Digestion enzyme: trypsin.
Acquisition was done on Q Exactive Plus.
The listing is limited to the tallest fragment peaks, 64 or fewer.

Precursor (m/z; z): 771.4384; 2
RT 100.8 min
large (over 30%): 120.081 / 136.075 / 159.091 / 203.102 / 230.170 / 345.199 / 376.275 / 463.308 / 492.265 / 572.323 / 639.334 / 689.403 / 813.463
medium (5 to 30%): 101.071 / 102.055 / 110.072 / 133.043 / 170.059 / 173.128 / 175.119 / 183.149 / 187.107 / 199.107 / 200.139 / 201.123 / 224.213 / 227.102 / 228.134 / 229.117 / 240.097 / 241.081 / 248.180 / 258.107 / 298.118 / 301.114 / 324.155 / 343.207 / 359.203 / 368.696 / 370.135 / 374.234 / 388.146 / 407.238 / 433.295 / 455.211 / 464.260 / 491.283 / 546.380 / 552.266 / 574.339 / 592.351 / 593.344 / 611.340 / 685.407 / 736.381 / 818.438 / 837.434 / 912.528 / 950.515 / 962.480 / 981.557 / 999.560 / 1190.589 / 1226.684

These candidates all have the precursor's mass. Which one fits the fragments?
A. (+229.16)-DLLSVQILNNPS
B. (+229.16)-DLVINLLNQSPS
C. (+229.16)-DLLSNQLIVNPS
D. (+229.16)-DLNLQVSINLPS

Answer: D
b and y ions that find a matching peak: 2 for A, 2 for B, 2 for C and 8 for D.

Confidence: confident, 99%
Marked peaks:
203.102  y2+
345.199  b1+
572.323  b3+
685.407  b4+
813.463  b5+
912.528  b6+
999.560  b7+
1226.684  b9+
981.557  b7-H2O+
101.071  immonium Q
230.170  cleaved tag